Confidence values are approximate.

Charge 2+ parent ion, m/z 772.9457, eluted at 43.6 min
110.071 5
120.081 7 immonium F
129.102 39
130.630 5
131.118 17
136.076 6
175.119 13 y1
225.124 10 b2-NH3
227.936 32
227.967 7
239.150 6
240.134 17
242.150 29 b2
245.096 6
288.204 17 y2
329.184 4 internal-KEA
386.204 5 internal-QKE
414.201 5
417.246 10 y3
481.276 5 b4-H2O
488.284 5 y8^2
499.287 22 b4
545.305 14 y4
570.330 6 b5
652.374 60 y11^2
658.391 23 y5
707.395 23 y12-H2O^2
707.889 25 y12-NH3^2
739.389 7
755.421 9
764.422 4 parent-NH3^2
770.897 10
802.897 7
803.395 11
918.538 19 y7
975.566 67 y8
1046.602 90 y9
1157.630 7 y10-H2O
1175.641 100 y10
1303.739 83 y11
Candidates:
1) IQKEAGFLLQELR 99%
Formula: C70H117N19O20
Monoisotopic mass: 1543.8722 Da
Mass error: +3.0 ppm
Observed mass: 1543.877 Da
Residues whose order the peaks leave open: I1-Q2, F7-L8

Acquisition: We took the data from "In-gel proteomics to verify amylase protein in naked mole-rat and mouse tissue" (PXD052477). Species in the dataset: Mus musculus and Heterocephalus glaber. The study asks how naked mole-rat hearts handle glycogen under anoxia and whether amylase protein is present in naked mole-rat and mouse organs. Heart, liver and brain homogenates from both species were separated by SDS-PAGE, and bands in the expected amylase size ranges were excised and analysed by proteomics to verify amylase. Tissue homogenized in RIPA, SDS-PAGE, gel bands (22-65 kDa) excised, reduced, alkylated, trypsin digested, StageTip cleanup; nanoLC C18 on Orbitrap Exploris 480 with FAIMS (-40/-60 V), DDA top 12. Recorded for this sample: extract: in-gel tryptic digest. Enzyme used for proteolysis: trypsin. The mass spectrometer used was Orbitrap Exploris 480, with HCD as the fragmentation method.